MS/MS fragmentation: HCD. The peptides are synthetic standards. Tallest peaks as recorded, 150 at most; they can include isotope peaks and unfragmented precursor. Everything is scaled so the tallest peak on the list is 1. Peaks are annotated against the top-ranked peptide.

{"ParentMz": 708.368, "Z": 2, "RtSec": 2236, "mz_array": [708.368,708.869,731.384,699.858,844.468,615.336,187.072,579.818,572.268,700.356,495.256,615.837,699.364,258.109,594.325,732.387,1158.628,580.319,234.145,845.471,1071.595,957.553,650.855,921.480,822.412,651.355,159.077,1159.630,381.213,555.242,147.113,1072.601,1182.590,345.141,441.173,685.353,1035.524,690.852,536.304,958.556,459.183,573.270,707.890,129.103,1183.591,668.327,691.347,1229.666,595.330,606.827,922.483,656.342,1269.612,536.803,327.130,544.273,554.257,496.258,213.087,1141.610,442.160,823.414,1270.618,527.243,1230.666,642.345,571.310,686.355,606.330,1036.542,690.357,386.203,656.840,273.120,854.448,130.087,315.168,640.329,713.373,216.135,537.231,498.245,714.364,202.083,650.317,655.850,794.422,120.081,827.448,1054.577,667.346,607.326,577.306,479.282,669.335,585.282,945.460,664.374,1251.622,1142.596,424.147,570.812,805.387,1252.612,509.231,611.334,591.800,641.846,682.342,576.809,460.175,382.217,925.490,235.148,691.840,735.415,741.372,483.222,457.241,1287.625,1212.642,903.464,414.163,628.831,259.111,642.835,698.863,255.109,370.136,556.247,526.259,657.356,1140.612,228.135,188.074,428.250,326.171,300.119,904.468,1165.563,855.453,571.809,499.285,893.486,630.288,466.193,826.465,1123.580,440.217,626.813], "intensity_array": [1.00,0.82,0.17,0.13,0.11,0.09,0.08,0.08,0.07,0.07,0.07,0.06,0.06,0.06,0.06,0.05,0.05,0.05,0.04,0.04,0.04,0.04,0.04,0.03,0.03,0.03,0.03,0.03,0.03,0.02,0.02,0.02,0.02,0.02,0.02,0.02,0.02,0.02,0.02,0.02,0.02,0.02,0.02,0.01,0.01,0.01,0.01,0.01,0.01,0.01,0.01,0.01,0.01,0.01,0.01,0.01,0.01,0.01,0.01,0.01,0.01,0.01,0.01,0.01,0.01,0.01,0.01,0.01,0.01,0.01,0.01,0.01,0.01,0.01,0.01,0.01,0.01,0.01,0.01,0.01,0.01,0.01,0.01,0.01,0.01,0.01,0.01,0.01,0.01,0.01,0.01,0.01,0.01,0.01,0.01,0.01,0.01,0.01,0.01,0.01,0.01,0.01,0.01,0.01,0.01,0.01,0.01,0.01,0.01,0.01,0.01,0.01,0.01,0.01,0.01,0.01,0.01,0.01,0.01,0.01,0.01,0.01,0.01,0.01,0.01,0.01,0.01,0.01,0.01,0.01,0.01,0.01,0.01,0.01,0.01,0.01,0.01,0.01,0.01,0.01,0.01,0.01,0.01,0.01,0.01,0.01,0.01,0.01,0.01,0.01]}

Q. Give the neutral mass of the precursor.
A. 1414.721 Da, obtained as 2 × (m/z − 1.00728).

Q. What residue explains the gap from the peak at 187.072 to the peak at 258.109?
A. That is a gap of 71.037, so it matches alanine (A) (residue mass 71.037).

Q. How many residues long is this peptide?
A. The peptide has 13 residues.

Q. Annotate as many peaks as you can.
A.
m/z 120.081: imm. F
m/z 129.103: y1-H2O
m/z 130.087: y1-NH3
m/z 147.113: y1
m/z 159.077: a2
m/z 187.072: b2
m/z 188.074: b2+i
m/z 202.083: internal-SN
m/z 216.135: y2-H2O
m/z 228.135: internal-NL
m/z 234.145: y2
m/z 235.148: y2+i
m/z 255.109: internal-ASN-H2O
m/z 258.109: b3
m/z 259.111: b3+i
m/z 273.120: internal-ASN
m/z 315.168: internal-SNL
m/z 327.130: b4-H2O
m/z 345.141: b4
m/z 381.213: y3
m/z 382.217: y3+i
m/z 386.203: internal-ASNL
m/z 428.250: internal-SNLI
m/z 441.173: b5-H2O
m/z 442.160: b5-NH3
m/z 459.183: b5
m/z 479.282: y8(2+)
m/z 495.256: y4
m/z 496.258: y4+i
m/z 498.245: internal-HVNF
m/z 536.304: y9(2+)
m/z 536.803: y9(2+)+i
m/z 544.273: a6
m/z 554.257: b6-H2O
m/z 555.242: b6-NH3
m/z 556.247: b6-NH3+i
m/z 570.812: y10-H2O(2+)
m/z 571.310: y10-NH3(2+)
m/z 571.809: y10-NH3(2+)+i
m/z 572.268: b6
m/z 573.270: b6+i
m/z 579.818: y10(2+)
m/z 580.319: y10(2+)+i
m/z 591.800: b11(2+)
m/z 594.325: y5
m/z 595.330: y5+i
m/z 606.330: y11-H2O(2+)
m/z 606.827: y11-NH3(2+)
m/z 607.326: y11-NH3(2+)+i
m/z 615.336: y11(2+)
m/z 615.837: y11(2+)+i
m/z 641.846: y12-H2O(2+)
m/z 642.345: y12-NH3(2+)
m/z 650.855: y12(2+)
m/z 651.355: y12(2+)+i
m/z 657.356: a7
m/z 667.346: b7-H2O
m/z 668.327: b7-NH3
m/z 669.335: b7-NH3+i
m/z 685.353: b7
m/z 686.355: b7+i
m/z 699.364: prec-H2O(2+)
m/z 699.858: prec-NH3(2+)
m/z 700.356: prec-NH3(2+)+i
m/z 708.368: prec(2+)
m/z 708.869: prec(2+)+i
m/z 713.373: y6-H2O
m/z 714.364: y6-NH3
m/z 731.384: y6
m/z 732.387: y6+i
m/z 794.422: a8
m/z 805.387: b8-NH3
m/z 822.412: b8
m/z 823.414: b8+i
m/z 826.465: y7-H2O
m/z 827.448: y7-NH3
m/z 844.468: y7
m/z 845.471: y7+i
m/z 893.486: a9
m/z 903.464: b9-H2O
m/z 904.468: b9-H2O+i
m/z 921.480: b9
m/z 922.483: b9+i
m/z 957.553: y8
m/z 958.556: y8+i
m/z 1035.524: b10
m/z 1054.577: y9-NH3
m/z 1071.595: y9
m/z 1072.601: y9+i
m/z 1140.612: y10-H2O
m/z 1141.610: y10-NH3
m/z 1158.628: y10
m/z 1159.630: y10+i
m/z 1165.563: b11-NH3
m/z 1182.590: b11
m/z 1183.591: b11+i
m/z 1212.642: y11-NH3
m/z 1229.666: y11
m/z 1230.666: y11+i
m/z 1251.622: b12-H2O
m/z 1269.612: b12
m/z 1270.618: b12+i

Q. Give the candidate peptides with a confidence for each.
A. DAASNLIHVNFSK (confidence 99%)

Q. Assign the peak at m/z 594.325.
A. The identity of the m/z 594.325 peak is y5: the last 5 residues (VNFSK), charge 1+.

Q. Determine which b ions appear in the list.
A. b2, b3, b4, b5, b6, b7, b8, b9, b10, b11 and b12.

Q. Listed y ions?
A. y1, y2, y3, y4, y5, y6, y7, y8, y9, y10, y11 and y12.